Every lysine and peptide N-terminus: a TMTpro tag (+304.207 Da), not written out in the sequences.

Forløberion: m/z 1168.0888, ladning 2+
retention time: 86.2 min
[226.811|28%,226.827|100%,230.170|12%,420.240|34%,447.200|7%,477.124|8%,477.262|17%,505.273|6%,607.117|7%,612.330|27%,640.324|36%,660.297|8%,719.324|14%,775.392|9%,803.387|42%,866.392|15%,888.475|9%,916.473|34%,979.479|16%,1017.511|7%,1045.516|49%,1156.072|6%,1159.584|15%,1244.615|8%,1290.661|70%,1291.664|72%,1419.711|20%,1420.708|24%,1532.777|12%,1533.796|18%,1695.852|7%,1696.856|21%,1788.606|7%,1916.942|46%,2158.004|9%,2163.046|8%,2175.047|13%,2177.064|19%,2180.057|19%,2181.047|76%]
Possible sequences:
#1 DGYYLEPTILFGQNNMR (near certain)
Calculated mass: 2334.1639 Da
Intensity explained: 55%
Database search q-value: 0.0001
Order not shown by the fragments: P7-I9, G12-R17
Interpreted peaks: 1291.66 -> y11 isotope, 1290.66 -> y11, 1045.52 -> b6, 803.39 -> b4, 640.32 -> b3, 916.47 -> b5, 420.24 -> b1, 612.33 -> a3, 1420.71 -> y12 isotope, 1419.71 -> y12, 477.26 -> b2, 979.48 -> y8, 866.39 -> y7, 1159.58 -> precursor-NH3++, 719.32 -> y6, 1532.78 -> y13, 888.48 -> a5, 775.39 -> a4, 447.20 -> FGQN internal, 1695.85 -> y14

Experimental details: Peptides were produced with trypsin as the protease. Measurements were performed with Orbitrap Fusion Lumos as the instrument.